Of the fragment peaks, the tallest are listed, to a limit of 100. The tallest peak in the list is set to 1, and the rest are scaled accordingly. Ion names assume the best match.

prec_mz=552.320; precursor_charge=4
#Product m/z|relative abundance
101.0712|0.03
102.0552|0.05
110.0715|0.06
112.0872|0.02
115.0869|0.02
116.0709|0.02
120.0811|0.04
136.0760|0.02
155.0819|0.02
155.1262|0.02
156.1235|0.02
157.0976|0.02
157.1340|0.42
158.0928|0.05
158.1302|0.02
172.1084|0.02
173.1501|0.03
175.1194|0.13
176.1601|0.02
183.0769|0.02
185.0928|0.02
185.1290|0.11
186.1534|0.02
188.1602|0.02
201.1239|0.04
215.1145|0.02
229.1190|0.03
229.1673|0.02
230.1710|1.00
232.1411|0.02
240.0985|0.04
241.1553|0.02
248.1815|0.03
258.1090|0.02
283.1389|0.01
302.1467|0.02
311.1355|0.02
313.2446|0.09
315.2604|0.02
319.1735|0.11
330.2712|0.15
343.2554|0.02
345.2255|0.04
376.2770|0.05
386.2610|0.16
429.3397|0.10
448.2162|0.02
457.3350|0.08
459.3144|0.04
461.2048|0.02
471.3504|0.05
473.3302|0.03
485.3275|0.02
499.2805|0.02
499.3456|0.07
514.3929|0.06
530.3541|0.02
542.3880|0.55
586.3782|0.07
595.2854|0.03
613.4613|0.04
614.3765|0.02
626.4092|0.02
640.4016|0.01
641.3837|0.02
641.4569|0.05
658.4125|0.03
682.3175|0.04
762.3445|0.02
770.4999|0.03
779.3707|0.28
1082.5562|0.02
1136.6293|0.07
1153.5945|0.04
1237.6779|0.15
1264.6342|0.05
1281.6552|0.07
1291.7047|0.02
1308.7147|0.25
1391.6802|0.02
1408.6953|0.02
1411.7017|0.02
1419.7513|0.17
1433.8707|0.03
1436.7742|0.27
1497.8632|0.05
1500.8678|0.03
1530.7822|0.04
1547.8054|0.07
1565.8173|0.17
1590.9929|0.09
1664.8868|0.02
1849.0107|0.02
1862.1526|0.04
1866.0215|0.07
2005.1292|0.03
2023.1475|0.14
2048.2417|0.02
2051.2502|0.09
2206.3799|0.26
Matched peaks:
101.0712 → Imm-Q
102.0552 → Imm-E
112.0872 → Imm-R-NH3
120.0811 → Imm-F
157.0976 → PS-CO internal
157.1340 → a2
158.0928 → y1-NH3
175.1194 → y1
185.0928 → PS internal
185.1290 → b2
201.1239 → VE-CO internal
215.1145 → y2-NH3
229.1190 → VE internal
230.1710 → whole tag
232.1411 → y2
240.0985 → EQ-H2O internal
258.1090 → EQ internal
302.1467 → y3-NH3
319.1735 → y3
429.3397 → K[TMT6plex]V-CO internal
448.2162 → y4
457.3350 → K[TMT6plex]V internal
459.3144 → TK[TMT6plex] internal
461.2048 → PSFE internal
471.3504 → IK[TMT6plex] internal
514.3929 → a3
530.3541 → ATK[TMT6plex] internal
542.3880 → b3
586.3782 → K[TMT6plex]VE internal
595.2854 → y5
613.4613 → a4
641.4569 → b4
658.4125 → QATK[TMT6plex] internal
682.3175 → y6
762.3445 → y7-NH3
770.4999 → b5
779.3707 → y7
1136.6293 → y8
1237.6779 → y9
1308.7147 → y10
1419.7513 → y11-NH3
1436.7742 → y11
1547.8054 → y12-H2O
1565.8173 → y12
1664.8868 → y13
2005.1292 → y14-NH3
What it could be:
1. AIK[TMT6plex]VEQATK[TMT6plex]PSFESGR [0.99]
Mods: a TMT 6/10/11-plex tag on K3 and a TMT 6/10/11-plex tag on K9 | Molecular formula: C92[13C]8H166N24[15N]2O29 | Explained intensity: 68% | Backbone bonds with an ion: 14 of 15 | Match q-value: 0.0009 | Protein match: RNA-binding motif protein, X chromosome (RBMX, P38159) | Protein positions: 78-93 | Protein's organism: Homo sapiens | Observed mass: 2205.251 Da

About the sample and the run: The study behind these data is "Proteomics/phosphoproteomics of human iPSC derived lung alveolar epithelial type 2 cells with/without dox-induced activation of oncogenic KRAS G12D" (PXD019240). Source species: Homo sapiens. Sample details: strain: iPSC line with NKX2-1 GFP and SFTPC tdTomato reporters; material: iPSC-derived alveolar epithelial type 2 cells; genotype: doxycycline-inducible KRAS G12D in AAVS1; extract: whole proteome; tmt mix: doxycycline vs vehicle. The proteins were cleaved with trypsin. Instrument: Q Exactive HF-X. The peak lists were processed by MaxQuant, which moves fragments of known charge to their 1+ m/z.